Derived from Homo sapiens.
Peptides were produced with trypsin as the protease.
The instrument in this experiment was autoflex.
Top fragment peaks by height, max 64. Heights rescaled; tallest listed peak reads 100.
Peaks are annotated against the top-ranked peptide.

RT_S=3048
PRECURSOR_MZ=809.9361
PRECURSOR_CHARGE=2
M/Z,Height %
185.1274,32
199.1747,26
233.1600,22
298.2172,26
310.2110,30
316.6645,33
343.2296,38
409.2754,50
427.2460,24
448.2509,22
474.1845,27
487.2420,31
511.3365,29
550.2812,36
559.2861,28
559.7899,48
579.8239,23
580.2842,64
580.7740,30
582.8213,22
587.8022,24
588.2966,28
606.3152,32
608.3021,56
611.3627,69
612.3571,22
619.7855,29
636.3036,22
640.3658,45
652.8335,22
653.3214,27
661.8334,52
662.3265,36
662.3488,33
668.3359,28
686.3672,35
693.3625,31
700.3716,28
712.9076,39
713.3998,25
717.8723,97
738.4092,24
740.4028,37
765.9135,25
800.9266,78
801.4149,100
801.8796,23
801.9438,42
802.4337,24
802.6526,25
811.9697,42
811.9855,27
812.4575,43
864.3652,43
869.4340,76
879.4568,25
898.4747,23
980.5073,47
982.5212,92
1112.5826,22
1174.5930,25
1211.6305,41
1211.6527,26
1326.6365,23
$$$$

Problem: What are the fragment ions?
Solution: y5 608.30, y8 879.46, y9 980.51, y10^2 559.29, y11 1174.59, y11^2 587.80, y13^2 717.87, b2 185.13, b3 298.22, b7 740.40, b9 898.47, b13^2 693.36, y10-18^2 550.28, precursor-18^2 800.93, precursor-17^2 801.41

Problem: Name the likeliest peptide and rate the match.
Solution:
#1 ALLFGHTASITC[Carbamidomethyl]LSK: confident

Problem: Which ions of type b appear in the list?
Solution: b2, b3, b7, b9 and b13.

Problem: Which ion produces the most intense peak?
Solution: The m/z 801.4149 peak is precursor-17^2, meaning the whole peptide after loss of ammonia.

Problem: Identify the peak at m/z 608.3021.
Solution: m/z 608.3021 = y5; the last 5 residues (TCLSK), charge 1+.